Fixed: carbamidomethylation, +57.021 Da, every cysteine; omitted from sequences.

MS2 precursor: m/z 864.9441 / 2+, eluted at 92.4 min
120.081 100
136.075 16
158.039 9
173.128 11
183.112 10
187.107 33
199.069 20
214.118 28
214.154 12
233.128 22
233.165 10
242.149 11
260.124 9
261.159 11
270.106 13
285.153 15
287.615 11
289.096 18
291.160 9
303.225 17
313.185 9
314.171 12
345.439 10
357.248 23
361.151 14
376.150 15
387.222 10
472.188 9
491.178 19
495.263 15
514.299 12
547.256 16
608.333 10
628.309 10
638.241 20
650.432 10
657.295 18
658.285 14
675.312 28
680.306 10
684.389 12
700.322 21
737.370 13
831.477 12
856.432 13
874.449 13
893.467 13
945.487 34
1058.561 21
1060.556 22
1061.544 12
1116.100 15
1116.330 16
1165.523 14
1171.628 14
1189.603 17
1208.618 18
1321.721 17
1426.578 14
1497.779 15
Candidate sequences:
  CAGPTALLAHEIGFGSK [confident]
Modifications: only the fixed ones
Error: +4.1 ppm
Backbone bonds with an ion: 9 of 16
Organism: Homo sapiens
Measured neutral mass: 1727.874 Da
Order not fixed by the main ion series: C1-A2, P4-A6, G13-K17
Explained peaks:
120.08	imm. F
945.49	y9+
1058.56	y10+
289.10	b3+
495.26	y5+
1497.78	y15+
1171.63	y11+
856.43	prec-NH3++
737.37	y7+
874.45	y8+
608.33	y6+

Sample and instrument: The sample was sourced from Homo sapiens. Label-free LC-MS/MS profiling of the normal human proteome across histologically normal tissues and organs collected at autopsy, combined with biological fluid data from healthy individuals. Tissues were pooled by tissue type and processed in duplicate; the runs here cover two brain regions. Experimental condition: material: frontal cortex; clinical group: normal. The proteins underwent trypsin digestion. For these measurements the instrument was Q Exactive HF and fragmentation was done by HCD.